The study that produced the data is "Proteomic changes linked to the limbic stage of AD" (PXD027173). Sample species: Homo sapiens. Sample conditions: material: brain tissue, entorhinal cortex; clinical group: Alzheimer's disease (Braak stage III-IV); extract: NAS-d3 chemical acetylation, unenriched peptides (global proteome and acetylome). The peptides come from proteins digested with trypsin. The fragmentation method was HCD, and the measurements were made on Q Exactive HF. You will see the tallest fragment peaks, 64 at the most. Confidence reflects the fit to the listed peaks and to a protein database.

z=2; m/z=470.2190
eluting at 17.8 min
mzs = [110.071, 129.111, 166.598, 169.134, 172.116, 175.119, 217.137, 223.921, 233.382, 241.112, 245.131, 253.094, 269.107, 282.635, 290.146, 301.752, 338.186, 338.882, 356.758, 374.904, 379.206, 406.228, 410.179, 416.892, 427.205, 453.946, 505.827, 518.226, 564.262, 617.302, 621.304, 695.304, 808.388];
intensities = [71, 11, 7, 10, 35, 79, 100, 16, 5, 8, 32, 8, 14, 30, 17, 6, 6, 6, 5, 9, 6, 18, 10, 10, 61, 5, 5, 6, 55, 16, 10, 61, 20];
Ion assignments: {"y1": 175.12, "y2": 290.15, "y3": 427.21, "y4": 564.26, "y4(2+)": 282.64, "y5": 695.30, "y6": 808.39, "b2": 245.13, "y3-NH3": 410.18, "a2": 217.14, "int(MH-CO)": 241.11, "int(HD)": 253.09, "int(MH)": 269.11, "imm H": 110.07}
Sequence: MLMHHDR, 99%
Modifications: none | Chemical formula: C38H62N14O10S2 | Backbone bonds with an ion: 6 of 6 | Cleavage: one end was not made by the enzyme | Residues the ladder does not order: none